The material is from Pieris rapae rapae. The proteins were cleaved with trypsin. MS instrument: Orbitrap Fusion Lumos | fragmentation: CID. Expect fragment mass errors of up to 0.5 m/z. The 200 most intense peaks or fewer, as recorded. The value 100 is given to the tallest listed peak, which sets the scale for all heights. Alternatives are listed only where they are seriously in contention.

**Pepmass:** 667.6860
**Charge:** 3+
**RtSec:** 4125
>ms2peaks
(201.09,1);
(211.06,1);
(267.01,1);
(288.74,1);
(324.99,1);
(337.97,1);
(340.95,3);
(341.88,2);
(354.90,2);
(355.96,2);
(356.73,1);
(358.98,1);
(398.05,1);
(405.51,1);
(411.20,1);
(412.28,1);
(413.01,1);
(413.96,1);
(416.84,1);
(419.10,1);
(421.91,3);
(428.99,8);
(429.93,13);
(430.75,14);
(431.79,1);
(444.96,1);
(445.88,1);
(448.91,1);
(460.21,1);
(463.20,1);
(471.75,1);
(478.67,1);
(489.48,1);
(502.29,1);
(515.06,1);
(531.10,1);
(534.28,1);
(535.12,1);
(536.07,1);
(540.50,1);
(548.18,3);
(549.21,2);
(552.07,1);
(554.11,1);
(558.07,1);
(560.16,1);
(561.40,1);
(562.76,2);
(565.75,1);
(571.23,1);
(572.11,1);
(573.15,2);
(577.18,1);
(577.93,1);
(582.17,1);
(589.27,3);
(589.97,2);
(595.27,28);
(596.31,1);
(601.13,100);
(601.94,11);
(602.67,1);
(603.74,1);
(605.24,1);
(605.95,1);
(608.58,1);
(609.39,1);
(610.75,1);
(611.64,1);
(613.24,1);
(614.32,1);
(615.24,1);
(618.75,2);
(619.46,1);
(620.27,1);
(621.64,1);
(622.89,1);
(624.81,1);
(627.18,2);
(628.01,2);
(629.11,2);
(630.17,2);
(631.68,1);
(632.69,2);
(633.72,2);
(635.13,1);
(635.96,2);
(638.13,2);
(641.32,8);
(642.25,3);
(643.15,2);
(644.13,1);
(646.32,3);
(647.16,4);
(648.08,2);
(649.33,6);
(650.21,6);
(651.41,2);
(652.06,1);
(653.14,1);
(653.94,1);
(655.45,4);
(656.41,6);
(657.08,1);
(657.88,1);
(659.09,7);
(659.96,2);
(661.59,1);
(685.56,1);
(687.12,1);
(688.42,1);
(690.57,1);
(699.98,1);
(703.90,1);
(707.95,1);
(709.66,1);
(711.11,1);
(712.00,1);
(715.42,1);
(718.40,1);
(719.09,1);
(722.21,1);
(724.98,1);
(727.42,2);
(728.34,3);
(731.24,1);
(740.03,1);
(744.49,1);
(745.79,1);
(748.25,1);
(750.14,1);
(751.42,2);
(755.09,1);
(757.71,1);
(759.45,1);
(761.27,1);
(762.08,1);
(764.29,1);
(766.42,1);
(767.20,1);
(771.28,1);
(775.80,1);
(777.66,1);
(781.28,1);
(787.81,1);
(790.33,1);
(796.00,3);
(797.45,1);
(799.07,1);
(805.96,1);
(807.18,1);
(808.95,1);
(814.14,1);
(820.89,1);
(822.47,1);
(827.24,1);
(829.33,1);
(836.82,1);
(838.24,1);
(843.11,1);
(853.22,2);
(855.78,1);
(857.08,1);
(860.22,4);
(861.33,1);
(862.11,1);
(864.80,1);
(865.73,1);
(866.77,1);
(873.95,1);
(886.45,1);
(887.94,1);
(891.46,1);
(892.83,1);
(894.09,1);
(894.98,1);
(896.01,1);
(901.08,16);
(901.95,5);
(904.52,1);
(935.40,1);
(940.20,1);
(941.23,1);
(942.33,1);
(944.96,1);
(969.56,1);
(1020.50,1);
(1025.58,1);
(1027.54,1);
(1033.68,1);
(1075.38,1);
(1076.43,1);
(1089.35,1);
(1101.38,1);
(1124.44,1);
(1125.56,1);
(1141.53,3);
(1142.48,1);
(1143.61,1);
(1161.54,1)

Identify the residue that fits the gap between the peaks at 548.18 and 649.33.
The gap equals 101.15 and corresponds to threonine (T), which has a residue mass of 101.05.

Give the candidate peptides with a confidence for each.
LSPLFKPDENPNTPYLR
Estimated probability: 99%

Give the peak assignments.
y4 = 548.18 | y5 = 649.33 | y7 = 860.22 | y7^2 = 430.75 | y13^2 = 796.00 | y15^2 = 901.08 | y15^3 = 601.13 | b10 = 1141.53 | y15-18^3 or y15-17^3 = 595.27 | y7 M+1 = 861.33 | b10 M+1 = 1142.48

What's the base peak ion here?
At m/z 601.13 the ion is y15^3, which denotes the last 15 residues (PLFKPDENPNTPYLR), charge 3+.

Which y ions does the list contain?
y4, y5, y7, y13 and y15.

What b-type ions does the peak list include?
b10.